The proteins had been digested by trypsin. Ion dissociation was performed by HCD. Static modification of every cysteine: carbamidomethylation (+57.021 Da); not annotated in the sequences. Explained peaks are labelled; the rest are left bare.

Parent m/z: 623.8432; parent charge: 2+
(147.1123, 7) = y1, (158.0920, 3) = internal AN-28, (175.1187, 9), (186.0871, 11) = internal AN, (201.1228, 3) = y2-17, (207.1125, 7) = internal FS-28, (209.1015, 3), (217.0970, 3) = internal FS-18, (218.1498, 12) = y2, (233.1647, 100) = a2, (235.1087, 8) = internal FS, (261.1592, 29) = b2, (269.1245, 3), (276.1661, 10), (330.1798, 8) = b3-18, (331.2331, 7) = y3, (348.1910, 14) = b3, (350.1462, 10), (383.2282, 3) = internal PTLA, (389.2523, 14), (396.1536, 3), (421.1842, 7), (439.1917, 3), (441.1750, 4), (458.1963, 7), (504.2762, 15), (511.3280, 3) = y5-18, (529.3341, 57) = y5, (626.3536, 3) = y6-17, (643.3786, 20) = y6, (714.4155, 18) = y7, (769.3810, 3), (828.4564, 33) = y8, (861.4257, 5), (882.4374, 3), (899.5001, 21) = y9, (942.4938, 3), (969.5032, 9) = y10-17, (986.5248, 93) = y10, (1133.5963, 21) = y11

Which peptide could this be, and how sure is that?
  IFSANANPTLAK [99%]